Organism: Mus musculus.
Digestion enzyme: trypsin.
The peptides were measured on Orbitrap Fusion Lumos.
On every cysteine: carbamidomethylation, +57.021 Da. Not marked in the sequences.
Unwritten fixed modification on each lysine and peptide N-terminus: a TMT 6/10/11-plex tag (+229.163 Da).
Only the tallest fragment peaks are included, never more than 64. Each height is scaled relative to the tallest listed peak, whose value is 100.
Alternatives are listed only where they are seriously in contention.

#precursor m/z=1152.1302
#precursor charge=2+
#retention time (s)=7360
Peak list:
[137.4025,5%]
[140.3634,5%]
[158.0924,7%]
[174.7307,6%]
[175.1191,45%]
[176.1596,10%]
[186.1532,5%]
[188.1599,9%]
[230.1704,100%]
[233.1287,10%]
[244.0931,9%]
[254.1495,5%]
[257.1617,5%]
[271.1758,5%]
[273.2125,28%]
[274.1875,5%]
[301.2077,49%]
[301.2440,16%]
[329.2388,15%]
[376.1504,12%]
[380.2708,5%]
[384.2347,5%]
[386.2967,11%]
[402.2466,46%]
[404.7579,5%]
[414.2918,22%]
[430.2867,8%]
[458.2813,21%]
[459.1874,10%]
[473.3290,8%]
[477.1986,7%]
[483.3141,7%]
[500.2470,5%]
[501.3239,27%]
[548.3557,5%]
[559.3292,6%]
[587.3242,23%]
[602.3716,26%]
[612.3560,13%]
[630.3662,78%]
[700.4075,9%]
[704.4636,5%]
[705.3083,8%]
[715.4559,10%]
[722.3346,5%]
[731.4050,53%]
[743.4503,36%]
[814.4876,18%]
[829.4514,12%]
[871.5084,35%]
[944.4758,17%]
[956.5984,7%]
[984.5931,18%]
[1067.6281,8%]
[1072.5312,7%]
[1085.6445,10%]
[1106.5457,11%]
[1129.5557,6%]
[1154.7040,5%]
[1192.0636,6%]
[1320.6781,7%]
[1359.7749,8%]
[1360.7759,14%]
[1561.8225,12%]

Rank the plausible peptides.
{"VEELEDQGQTLANVFILR": 0.99}

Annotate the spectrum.
230.17	intact tag
175.12	y1
587.32	b3
458.28	b2
944.48	b6
301.24	a1
329.24	b1
829.45	b5
700.41	b4
430.29	a2
1359.77	y12
158.09	y1-NH3
1072.53	b7
559.33	a3
1129.56	b8
271.18	y2-NH3
548.36	y4
Probably mixed in: ALSEIAGITLPYDTLDQVR (2+), giving y2 274.19, y3 402.25, b2 414.29, b3 501.32, b4 630.37, y6 731.41, b5 743.45, b6 814.49, b7 871.51, b8 984.59, b9 1085.64, y9 1106.55, y11 1320.68, y14 1561.82